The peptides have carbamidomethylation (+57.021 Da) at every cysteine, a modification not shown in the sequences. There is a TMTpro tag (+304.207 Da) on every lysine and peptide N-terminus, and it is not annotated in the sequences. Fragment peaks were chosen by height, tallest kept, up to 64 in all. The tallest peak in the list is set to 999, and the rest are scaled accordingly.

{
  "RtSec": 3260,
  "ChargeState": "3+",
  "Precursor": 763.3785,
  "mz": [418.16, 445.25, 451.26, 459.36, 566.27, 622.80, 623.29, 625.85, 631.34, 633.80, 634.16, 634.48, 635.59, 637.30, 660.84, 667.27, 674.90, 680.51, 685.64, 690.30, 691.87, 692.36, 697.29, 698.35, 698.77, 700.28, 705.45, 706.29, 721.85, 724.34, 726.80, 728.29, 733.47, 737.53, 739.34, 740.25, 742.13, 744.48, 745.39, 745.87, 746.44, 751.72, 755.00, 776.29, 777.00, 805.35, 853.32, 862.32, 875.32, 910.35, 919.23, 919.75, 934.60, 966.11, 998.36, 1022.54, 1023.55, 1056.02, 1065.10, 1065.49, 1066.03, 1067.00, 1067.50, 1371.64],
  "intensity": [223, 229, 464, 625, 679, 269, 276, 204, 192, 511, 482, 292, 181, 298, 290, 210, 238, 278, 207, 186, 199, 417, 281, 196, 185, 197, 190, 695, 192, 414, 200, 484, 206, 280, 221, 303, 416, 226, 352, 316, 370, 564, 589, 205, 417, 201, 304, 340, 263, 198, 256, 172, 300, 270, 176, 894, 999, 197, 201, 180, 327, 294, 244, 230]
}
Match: IGGVDM(ox)EPGDGESSADK
Match confidence: very high
Other candidates: none close
PTMs: oxidation on M6; Elemental formula: C82[13C]14H156N20[15N]4O37S; Monoisotopic mass: 2287.1135 Da; Error: +0.1 ppm; Bonds covered: 11 of 16; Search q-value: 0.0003; Precursor neutral mass: 2287.114 Da; Order taken from the database: G2-V4, P8-G11
Fragment matches: 418.16 -> b1; 451.26 -> y1; 566.27 -> y2; 631.34 -> b4; 633.80 -> y10²⁺; 637.30 -> y3; 674.90 -> b11²⁺; 698.77 -> y11²⁺; 724.34 -> y4; 739.34 -> b12²⁺; 746.44 -> b5; 862.32 -> b15²⁺; 875.32 -> b6-H2O; 910.35 -> b16-H2O²⁺; 919.23 -> b16²⁺; 1022.54 -> b7

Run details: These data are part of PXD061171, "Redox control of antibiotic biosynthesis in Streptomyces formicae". The sample was sourced from Streptomyces formicae. Conditions of this sample: material: whole-cell biomass; medium: SFM agar; time: 5 days growth. Digestion was done with trypsin. Which instrument and fragmentation? Orbitrap Eclipse and CID. MS2 resolution: low (0.5 m/z tolerance).